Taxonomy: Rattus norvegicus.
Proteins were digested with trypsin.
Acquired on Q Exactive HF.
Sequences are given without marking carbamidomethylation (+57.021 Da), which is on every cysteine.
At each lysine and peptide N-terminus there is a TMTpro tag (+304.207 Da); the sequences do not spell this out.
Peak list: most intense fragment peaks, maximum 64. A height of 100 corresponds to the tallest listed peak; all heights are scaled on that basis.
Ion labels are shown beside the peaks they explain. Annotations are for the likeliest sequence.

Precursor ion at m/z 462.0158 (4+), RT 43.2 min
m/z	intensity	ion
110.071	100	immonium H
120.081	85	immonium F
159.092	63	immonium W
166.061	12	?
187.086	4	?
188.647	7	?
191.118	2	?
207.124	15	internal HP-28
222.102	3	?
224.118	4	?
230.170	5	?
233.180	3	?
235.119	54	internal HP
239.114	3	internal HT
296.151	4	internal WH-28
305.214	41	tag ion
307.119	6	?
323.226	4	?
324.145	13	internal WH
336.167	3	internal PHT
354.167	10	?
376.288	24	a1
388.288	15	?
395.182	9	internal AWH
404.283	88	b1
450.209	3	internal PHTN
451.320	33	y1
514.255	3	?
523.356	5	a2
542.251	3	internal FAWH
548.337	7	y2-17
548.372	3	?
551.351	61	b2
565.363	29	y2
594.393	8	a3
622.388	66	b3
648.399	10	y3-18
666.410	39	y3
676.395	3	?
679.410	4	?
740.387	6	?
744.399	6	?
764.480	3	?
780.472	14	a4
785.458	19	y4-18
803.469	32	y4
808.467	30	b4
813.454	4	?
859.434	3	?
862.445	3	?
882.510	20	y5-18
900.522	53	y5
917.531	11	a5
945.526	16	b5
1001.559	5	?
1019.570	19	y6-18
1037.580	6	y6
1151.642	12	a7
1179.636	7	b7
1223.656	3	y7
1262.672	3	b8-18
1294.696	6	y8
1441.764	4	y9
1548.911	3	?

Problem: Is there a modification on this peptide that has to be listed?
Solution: No.

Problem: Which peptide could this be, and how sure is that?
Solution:
* VFAWHPHTNK 0.99

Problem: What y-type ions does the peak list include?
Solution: y1, y2, y3, y4, y5, y6, y7, y8 and y9.

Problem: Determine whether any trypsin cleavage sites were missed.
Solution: No missed sites.

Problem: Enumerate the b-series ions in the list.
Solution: b1, b2, b3, b4, b5 and b7.

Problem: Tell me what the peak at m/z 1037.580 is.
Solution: You are looking at y6 at m/z 1037.580, which corresponds to the last 6 residues (HPHTNK), charge 1+.